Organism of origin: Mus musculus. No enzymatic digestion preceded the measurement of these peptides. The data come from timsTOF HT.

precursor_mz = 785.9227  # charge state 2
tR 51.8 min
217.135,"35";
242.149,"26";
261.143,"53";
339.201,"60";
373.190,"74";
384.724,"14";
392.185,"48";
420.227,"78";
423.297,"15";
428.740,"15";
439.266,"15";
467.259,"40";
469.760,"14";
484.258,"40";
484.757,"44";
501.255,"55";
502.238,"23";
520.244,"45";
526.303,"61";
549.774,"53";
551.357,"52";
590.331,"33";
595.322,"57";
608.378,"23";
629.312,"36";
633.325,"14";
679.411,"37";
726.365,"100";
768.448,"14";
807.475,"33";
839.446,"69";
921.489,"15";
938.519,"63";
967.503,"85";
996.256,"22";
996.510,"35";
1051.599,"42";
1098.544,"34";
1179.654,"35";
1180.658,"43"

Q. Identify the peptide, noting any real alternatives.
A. IVPLQGAQMLQMLE
Confidence: 0.99

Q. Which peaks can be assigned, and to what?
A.
ion	m/z
y2 +LE	261.143
y3 +M	392.185
y4 +Q	520.244
y5 +L	633.325
b4	423.297
b5 +Q	551.357
b6 +G	608.378
b7 +A	679.411
b8 +Q	807.475
b9 +M	938.519
b10 +L	1051.599
b11 +Q	1179.654
y4-H2O	502.238
b9-NH3	921.489
int. PLQ	339.201
int. QML	373.190
int. PLQGA	467.259
int. PLQGAQ	595.322
b11+i	1180.658

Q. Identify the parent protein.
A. Glycine N-acyltransferase (Glyat, Q91XE0), residues 2 to 15.

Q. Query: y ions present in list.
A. y2, y3, y4 and y5.

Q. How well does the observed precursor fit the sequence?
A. Compared with the calculated m/z (785.9202), the error amounts to +3.2 ppm.